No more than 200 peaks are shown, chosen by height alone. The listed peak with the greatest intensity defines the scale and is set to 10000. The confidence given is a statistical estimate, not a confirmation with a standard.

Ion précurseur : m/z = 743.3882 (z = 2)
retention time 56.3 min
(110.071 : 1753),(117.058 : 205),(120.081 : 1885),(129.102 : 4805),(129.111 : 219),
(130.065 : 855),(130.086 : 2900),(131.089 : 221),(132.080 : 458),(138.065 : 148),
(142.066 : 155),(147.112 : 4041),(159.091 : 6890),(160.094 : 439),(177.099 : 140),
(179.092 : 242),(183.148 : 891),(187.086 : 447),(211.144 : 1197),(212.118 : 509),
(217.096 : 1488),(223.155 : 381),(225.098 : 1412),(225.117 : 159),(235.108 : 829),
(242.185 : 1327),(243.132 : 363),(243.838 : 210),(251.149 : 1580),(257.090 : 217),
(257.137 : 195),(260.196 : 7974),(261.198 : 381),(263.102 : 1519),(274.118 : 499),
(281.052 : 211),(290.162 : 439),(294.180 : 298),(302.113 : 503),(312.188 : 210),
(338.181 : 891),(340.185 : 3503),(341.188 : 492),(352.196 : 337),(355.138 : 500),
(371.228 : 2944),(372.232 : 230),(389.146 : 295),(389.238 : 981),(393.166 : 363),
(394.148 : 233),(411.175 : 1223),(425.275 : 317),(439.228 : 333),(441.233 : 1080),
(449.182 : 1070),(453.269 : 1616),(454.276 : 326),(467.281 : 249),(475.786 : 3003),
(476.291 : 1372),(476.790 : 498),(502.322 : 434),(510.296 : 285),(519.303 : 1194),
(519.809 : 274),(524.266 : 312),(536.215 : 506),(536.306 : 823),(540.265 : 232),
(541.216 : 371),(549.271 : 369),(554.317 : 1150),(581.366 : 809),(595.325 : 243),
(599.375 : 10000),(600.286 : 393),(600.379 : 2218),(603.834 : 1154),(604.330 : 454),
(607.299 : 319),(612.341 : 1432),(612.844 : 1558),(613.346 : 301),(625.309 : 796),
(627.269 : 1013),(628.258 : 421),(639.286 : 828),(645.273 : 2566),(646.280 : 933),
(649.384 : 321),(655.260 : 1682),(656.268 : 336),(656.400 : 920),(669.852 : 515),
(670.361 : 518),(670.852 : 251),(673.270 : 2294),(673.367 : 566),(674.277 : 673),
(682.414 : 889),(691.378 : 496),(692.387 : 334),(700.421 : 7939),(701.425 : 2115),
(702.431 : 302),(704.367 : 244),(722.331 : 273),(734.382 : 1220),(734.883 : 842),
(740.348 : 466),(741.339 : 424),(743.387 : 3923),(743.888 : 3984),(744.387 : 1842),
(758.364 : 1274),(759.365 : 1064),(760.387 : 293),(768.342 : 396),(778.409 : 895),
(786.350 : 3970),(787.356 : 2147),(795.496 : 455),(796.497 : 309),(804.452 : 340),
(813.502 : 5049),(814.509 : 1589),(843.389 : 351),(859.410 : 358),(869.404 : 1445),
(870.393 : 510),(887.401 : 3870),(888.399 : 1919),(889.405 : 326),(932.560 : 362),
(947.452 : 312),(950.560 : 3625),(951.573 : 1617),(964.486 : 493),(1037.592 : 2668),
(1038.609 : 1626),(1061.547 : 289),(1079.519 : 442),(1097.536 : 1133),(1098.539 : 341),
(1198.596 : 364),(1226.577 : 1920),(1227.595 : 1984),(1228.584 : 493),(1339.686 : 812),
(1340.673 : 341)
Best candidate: FN(+0.98)WSHLTPLELK
Estimated confidence: high
Alternatives: -
Modified residues: deamidation on N2
Chemical formula: C71H104N16O19
Calculated mass: 1484.7664 Da
Precursor mass error: -3.0 ppm
Taxon: Homo sapiens
Measured neutral mass: 1484.762 Da
Peak labels:
110.071 immonium H
120.081 immonium F
129.102 y(1)-H2O
130.086 y(1)-NH3
131.089 y(1)-NH3+i
147.112 y(1)
159.091 immonium W
160.094 immonium W+i
183.148 int PL-CO
211.144 int PL
223.155 int HL-CO
225.098 int SH
235.108 a(2)
242.185 y(2)-H2O
243.132 int LE
251.149 int HL
260.196 y(2)
261.198 y(2)+i
263.102 b(2)
274.118 int WS
294.180 int LTP-H2O
302.113 int N(+0.98)W
312.188 int LTP
338.181 int SHL
340.185 int PLE
341.188 int PLE+i
352.196 int HLT
371.228 y(3)-H2O
372.232 y(3)-H2O+i
389.146 int N(+0.98)WS
389.238 y(3)
393.166 int WSH-H2O
411.175 int WSH
425.275 int LTPL
439.228 int SHLT
441.233 int TPLE
449.182 b(3)
453.269 int PLEL
454.276 int PLEL+i
475.786 y(8)(2+)
476.291 y(8)(2+)+i
476.790 y(8)(2+)+2i
502.322 y(4)
510.296 y(9)-H2O(2+)
519.303 y(9)(2+)
519.809 y(9)(2+)+i
536.215 b(4)
540.265 b(9)-H2O(2+)
549.271 b(9)(2+)
581.366 y(5)-H2O
599.375 y(5)
600.379 y(5)+i
603.834 y(10)-NH3(2+)
604.330 y(10)-NH3(2+)+i
612.341 y(10)(2+)
612.844 y(10)(2+)+i
613.346 y(10)(2+)+2i
645.273 a(5)
646.280 a(5)+i
655.260 b(5)-H2O
656.268 b(5)-H2O+i
669.852 y(11)(2+)
673.270 b(5)
674.277 b(5)+i
682.414 y(6)-H2O
700.421 y(6)
701.425 y(6)+i
702.431 y(6)+2i
734.382 precursor-H2O(2+)
734.883 precursor-H2O(2+)+i
743.387 precursor(2+)
743.888 precursor(2+)+i
744.387 precursor(2+)+2i
758.364 a(6)
759.365 a(6)+i
768.342 b(6)-H2O
786.350 b(6)
787.356 b(6)+i
795.496 y(7)-H2O
796.497 y(7)-H2O+i
813.502 y(7)
814.509 y(7)+i
859.410 a(7)
887.401 b(7)
888.399 b(7)+i
889.405 b(7)+2i
932.560 y(8)-H2O
950.560 y(8)
1037.592 y(9)
1079.519 b(9)-H2O
1097.536 b(9)
1098.539 b(9)+i
1226.577 b(10)

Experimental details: Organism: Homo sapiens. Digested with trypsin. Note that fragmentation was by HCD.